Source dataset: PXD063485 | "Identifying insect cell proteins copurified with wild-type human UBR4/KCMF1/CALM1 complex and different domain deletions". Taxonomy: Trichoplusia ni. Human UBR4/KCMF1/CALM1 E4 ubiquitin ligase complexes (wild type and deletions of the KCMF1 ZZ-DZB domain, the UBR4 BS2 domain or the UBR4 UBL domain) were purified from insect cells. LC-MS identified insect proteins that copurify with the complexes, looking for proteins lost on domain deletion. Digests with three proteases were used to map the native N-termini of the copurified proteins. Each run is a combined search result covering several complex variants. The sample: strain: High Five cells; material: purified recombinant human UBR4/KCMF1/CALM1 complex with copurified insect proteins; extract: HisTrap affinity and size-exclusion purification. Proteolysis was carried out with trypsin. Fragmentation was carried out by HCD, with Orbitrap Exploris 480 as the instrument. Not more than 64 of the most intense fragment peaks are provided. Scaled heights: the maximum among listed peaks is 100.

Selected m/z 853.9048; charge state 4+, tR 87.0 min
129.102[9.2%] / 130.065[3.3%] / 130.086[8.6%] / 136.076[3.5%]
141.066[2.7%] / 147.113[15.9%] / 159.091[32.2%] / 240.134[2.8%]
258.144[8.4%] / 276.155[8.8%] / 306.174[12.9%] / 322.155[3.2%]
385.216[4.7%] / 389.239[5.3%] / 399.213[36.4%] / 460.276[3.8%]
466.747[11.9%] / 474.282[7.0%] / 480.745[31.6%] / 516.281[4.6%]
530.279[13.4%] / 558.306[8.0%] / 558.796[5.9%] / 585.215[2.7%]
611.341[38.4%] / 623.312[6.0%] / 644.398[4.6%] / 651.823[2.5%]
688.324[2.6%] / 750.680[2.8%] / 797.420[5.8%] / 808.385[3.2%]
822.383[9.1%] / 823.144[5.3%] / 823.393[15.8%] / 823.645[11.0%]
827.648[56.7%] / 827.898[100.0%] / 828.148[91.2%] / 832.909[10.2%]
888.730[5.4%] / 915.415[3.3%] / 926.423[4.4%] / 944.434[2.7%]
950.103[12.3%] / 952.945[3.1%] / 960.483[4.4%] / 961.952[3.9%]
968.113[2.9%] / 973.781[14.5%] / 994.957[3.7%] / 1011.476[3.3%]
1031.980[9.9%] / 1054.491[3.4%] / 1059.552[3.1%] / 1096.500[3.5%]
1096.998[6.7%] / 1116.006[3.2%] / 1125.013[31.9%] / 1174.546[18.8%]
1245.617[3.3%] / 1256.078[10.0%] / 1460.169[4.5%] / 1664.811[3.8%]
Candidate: no peptide assigned